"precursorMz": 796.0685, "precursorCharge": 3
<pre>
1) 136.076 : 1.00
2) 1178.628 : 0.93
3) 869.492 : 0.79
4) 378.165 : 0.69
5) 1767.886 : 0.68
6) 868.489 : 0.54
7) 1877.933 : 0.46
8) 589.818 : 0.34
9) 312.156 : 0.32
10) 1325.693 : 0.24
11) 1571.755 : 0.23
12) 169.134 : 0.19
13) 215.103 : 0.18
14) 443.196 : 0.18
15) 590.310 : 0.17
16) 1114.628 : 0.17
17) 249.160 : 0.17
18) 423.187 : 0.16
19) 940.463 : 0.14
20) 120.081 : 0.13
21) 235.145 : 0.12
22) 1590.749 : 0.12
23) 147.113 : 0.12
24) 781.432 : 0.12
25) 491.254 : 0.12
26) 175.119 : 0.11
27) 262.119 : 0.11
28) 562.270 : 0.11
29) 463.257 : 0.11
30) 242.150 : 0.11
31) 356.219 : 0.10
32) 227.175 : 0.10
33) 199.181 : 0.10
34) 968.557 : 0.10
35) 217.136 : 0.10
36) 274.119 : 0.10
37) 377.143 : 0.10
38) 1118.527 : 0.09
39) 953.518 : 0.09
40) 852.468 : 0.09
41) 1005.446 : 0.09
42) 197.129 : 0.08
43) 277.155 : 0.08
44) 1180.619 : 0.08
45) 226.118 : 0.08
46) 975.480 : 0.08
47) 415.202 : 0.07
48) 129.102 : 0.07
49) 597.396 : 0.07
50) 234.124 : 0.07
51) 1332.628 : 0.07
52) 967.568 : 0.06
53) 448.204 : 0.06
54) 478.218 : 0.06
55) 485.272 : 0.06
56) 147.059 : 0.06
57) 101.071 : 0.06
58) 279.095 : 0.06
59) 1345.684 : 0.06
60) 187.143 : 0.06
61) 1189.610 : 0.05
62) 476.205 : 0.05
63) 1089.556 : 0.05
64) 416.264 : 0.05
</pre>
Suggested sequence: VDYIQPVDMFPQTAHVEAVAR, probability 0.99
Formula: C107H164N28O32S | Monoisotopic mass: 2385.1787 Da | Precursor error: +2.1 ppm | Share of listed intensity explained: 60% | Cleavages seen: 12 of 20 | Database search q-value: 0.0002 | Protein match: Uncharacterized RNA methyltransferase YfjO (yfjO, O31545) | Protein's organism: Bacillus subtilis
Fragment ions:
175.119 y1
416.264 y4
781.432 y7
852.468 y8
953.518 y9
1178.628 y11
589.818 y11 2+
1325.693 y12
1571.755 y14
1767.886 y16
215.103 b2
378.165 b3
491.254 b4
1877.933 y17-H2O
463.257 a4
169.134 int PV-CO
197.129 int PV
226.118 int QP
242.150 int IQ
249.160 int YI-CO
277.155 int YI
279.095 int DY
312.156 int PVD
443.196 int PVDM
101.071 imm. Q
120.081 imm. F
136.076 imm. Y

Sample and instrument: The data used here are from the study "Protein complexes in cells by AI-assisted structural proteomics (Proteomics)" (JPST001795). In terms of species, the sample is from Bacillus subtilis subsp. subtilis str. 168. The sample: strain: 168. Enzyme used for proteolysis: trypsin. The peptides were measured on Q Exactive.